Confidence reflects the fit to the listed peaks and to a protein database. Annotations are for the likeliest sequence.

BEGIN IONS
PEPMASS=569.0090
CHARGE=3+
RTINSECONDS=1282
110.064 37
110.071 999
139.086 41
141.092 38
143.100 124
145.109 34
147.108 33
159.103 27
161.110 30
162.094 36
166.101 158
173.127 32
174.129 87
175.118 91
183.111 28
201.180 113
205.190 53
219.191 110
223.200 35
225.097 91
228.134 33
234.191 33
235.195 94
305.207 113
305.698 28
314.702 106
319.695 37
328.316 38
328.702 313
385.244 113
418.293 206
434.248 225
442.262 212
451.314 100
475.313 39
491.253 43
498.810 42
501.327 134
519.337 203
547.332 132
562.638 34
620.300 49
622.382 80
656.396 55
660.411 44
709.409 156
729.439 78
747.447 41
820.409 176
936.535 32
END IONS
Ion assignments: 451.314 y1, 622.382 y3, 709.409 y4, 936.535 y6, 418.293 b1, 519.337 b2, 656.396 b3, 328.702 b3^2, 385.244 b4^2, 442.262 b5^2, 498.810 b6^2, 501.327 b2-H2O, 319.695 b3-H2O^2, 228.134 internal LN, 110.071 immonium H
Candidates: {"(+304.21)-LTHLNLSGNK(+304.21)": 0.99}
Molecular formula: C61[13C]14H129N21[15N]2O21; Mass error: -5.4 ppm; Explained intensity: 52%; Measured neutral mass: 1704.005 Da; Termini: one end was not made by the enzyme; Residues whose order the peaks leave open: G8-N9

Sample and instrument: Protease for the digest: trypsin. Measured on Q Exactive.